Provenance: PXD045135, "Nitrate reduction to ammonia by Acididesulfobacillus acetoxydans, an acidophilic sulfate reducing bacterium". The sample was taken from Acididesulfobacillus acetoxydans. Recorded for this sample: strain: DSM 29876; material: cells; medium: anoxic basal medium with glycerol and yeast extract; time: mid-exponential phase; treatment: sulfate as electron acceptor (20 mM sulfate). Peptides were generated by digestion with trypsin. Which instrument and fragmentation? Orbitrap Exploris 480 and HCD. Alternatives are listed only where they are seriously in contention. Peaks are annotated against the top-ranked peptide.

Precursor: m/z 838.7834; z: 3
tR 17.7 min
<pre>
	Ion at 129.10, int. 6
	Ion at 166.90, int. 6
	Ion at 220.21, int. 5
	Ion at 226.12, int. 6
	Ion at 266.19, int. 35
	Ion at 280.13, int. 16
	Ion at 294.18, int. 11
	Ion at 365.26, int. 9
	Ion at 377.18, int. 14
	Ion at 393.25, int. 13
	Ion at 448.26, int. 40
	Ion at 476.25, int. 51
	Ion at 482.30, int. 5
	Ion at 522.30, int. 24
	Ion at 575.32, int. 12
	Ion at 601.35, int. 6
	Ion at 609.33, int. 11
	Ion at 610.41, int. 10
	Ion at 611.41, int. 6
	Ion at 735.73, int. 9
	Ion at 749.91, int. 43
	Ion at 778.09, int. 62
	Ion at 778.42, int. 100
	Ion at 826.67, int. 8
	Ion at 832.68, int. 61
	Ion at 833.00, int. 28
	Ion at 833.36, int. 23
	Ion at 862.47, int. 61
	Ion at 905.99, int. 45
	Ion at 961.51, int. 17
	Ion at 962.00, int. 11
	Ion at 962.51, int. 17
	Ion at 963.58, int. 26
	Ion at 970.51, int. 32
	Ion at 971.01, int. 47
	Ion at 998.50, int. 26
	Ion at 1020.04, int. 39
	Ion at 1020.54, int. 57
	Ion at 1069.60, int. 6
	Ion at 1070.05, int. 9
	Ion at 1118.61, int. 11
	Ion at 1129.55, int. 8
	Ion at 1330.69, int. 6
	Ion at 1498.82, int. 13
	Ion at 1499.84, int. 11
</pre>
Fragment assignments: y22 3+ M+1 = 778.42, y22 3+ = 778.09, y16 2+ = 862.47, y19 2+ M+1 = 1020.54, b5 = 476.25, y18 2+ M+1 = 971.01, y17 2+ = 905.99, y14 2+ = 749.91, a5 = 448.26, y19 2+ = 1020.04, y18 2+ = 970.51, y9 = 963.58, b10-H2O = 998.50, int. PPVVE = 522.30, y18-NH3 2+ M+1 = 962.51, y18-H2O 2+ = 961.51, b3 = 280.13, b4 = 377.18, int. PPVV = 393.25, y14 = 1498.82, b6 = 575.32, int. PPVVES = 609.33, y18-NH3 2+ = 962.00, y5 = 610.41, y1-H2O = 129.10, int. PQ = 226.12, y11 2+ = 601.35, y9 2+ = 482.30
Rank 1: (-17.03)-QAPPVVESPQPAETHPQGAPPLRK
ID confidence: 0.90
Modifications: cyclisation to pyroglutamate on the N-terminus; Monoisotopic mass: 2513.3027 Da; Precursor mass error: +10.2 ppm; Backbone bonds with an ion: 11 of 23; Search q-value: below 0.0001; Taxon: Acididesulfobacillus acetoxydans; Neutral mass: 2513.328 Da